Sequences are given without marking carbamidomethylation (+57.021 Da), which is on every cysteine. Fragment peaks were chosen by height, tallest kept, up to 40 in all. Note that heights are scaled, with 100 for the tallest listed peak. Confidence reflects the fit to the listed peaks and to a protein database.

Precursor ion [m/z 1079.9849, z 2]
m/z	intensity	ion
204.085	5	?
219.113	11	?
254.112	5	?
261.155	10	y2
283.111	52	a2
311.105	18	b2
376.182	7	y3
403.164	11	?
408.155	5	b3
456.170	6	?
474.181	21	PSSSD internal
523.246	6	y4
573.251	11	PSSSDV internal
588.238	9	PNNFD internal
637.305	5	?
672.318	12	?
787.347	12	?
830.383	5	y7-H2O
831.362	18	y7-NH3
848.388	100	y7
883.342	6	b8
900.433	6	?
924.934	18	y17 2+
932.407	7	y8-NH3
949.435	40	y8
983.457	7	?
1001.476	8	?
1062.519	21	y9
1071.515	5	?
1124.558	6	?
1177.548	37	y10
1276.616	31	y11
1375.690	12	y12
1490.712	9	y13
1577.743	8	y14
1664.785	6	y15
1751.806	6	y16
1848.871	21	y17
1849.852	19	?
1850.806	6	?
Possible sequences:
* M(ox)YPSSSDVVDLTPNNFDNK, probability 0.99
Error: +1.3 ppm; Matched intensity: 79%; Bond coverage: 14 of 18; Source protein: Protein disulfide-isomerase A6 homolog (100113567, A0A7M7LJ81); Peptide ends: one end was not made by the enzyme

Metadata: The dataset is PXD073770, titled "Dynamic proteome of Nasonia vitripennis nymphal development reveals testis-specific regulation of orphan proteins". Sample: Nasonia vitripennis. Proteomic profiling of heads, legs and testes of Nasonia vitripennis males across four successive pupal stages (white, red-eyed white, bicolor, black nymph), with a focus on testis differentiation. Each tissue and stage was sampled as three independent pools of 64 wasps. Enzymatic digestion was performed using trypsin. The spectra were recorded on Q Exactive HF.